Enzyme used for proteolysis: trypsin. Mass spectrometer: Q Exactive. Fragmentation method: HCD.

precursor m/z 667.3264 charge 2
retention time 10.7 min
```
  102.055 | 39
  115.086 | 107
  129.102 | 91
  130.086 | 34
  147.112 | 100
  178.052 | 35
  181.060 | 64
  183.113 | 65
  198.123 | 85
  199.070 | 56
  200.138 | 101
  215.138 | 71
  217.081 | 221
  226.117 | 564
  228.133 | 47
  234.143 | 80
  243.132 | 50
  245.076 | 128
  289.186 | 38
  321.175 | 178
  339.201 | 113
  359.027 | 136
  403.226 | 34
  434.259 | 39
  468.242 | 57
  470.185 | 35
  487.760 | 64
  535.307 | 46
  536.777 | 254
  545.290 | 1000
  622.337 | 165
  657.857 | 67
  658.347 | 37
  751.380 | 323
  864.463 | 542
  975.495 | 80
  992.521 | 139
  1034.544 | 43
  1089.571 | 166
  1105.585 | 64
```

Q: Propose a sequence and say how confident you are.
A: DEPQIESTISSK
Match confidence: confident, 99%
Competing matches: none found

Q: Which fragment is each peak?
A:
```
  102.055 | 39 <Imm-E>
  115.086 | 107 <?>
  129.102 | 91 <y1-H2O>
  130.086 | 34 <y1-NH3>
  147.112 | 100 <y1>
  178.052 | 35 <?>
  181.060 | 64 <?>
  183.113 | 65 <?>
  198.123 | 85 <PQ-CO internal>
  199.070 | 56 <?>
  200.138 | 101 <?>
  215.138 | 71 <TI internal>
  217.081 | 221 <a2>
  226.117 | 564 <PQ internal>
  228.133 | 47 <?>
  234.143 | 80 <y2>
  243.132 | 50 <IE internal>
  245.076 | 128 <b2>
  289.186 | 38 <?>
  321.175 | 178 <y3>
  339.201 | 113 <PQI internal>
  359.027 | 136 <?>
  403.226 | 34 <?>
  434.259 | 39 <y4>
  468.242 | 57 <EPQI internal>
  470.185 | 35 <b4>
  487.760 | 64 <y9-H2O++>
  535.307 | 46 <y5>
  536.777 | 254 <y10-NH3++>
  545.290 | 1000 <y10++>
  622.337 | 165 <y6>
  657.857 | 67 <?>
  658.347 | 37 <?>
  751.380 | 323 <y7>
  864.463 | 542 <y8>
  975.495 | 80 <y9-NH3>
  992.521 | 139 <y9>
  1034.544 | 43 <?>
  1089.571 | 166 <y10>
  1105.585 | 64 <?>
```

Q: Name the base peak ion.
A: The ion y10++ gives the peak at m/z 545.290; it corresponds to the last 10 residues (PQIESTISSK), charge 2+.